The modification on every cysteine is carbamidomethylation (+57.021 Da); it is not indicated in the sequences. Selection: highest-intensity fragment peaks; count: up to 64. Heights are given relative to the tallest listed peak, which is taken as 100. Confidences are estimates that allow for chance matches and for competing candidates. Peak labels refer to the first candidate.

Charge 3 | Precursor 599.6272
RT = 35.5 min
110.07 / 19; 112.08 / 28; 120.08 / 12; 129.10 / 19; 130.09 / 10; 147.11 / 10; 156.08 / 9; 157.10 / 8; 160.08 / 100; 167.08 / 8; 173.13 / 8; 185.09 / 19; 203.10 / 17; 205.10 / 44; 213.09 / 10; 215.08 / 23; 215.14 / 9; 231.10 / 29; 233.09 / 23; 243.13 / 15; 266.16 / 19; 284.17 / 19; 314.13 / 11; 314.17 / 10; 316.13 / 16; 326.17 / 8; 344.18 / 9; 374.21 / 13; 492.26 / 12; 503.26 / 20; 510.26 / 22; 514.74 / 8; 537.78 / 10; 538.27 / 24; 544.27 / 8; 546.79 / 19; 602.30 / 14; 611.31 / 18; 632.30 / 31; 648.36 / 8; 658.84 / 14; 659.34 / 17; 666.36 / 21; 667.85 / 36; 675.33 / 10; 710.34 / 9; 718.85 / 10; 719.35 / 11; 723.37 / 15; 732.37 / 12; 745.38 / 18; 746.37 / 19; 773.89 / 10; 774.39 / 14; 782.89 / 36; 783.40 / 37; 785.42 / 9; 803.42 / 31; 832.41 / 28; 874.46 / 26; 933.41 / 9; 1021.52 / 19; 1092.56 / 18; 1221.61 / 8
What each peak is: {"a2": 205.10, "y13++ isotope": 783.40, "y13++": 782.89, "y11++": 667.85, "y6": 803.42, "int TE": 231.10, "y7": 874.46, "y9-NH3++": 538.27, "b2": 233.09, "b2-H2O": 215.08, "y4": 510.26, "y5": 666.36, "y9++": 546.79, "y8": 1021.52, "int TT-H2O": 185.09, "y2-H2O": 266.16, "immonium H": 110.07, "y2": 284.17, "y1-H2O": 129.10, "y9": 1092.56, "y10++": 611.31, "int TT": 203.10, "y11-NH3++": 659.34, "b3-H2O": 316.13, "y12-H2O++": 723.37, "int EL": 243.13, "y10-H2O++": 602.30, "y11-H2O++": 658.84, "y13-H2O++ isotope": 774.39, "y12++": 732.37, "immonium F": 120.08, "y4-H2O": 492.26, "int LEA": 314.17, "y9-H2O++": 537.78, "int TE-H2O": 213.09, "y13-H2O++": 773.89, "y1-NH3": 130.09, "y1": 147.11, "int EL-CO": 215.14, "y6-H2O": 785.42, "int TEL": 344.18, "int TEL-H2O": 326.17, "y10": 1221.61, "y5-H2O": 648.36}
Matches:
  MTTELEAFAHRPEHK, 99%
Chemical formula: C78H121N23O24S; Mass error: -4.3 ppm; Bond coverage: 12 of 14; Protein match: Caspase-1 (CASP1, P29466); Protein positions: 211-225; Species: Homo sapiens; Measured neutral mass: 1795.860 Da

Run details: This sample is of Homo sapiens origin. Dissociation method: HCD.